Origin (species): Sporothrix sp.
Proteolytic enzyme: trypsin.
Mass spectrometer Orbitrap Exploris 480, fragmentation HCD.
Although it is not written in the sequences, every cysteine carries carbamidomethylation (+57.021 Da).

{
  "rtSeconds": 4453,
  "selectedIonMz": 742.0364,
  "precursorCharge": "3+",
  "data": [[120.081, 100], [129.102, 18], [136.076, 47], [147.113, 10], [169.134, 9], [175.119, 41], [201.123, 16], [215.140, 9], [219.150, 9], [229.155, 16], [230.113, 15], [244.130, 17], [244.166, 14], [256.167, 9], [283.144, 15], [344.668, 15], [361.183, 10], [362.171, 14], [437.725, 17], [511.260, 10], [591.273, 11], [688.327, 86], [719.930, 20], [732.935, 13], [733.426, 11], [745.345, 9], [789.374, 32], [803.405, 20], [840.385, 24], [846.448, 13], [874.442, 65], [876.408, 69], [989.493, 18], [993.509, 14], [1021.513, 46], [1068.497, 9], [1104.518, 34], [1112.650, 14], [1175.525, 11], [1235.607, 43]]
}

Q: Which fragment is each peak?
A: F immonium = 120.08 | Y immonium = 136.08 | y1 = 175.12 | LS internal = 201.12 | y6++ = 344.67 | y3 = 361.18 | FVD internal = 362.17 | b8++ = 437.73 | b9++ = 511.26 | y5 = 591.27 | y6 = 688.33 | y7 = 789.37 | b7 = 803.41 | a8 = 846.45 | b8 = 874.44 | y8 = 876.41 | y9 = 989.49 | b9 = 1021.51 | y10 = 1104.52 | b11 = 1235.61

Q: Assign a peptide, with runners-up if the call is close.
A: TERPVGYAFVDLSTPTEADR, very high

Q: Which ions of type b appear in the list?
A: b7, b8, b9 and b11.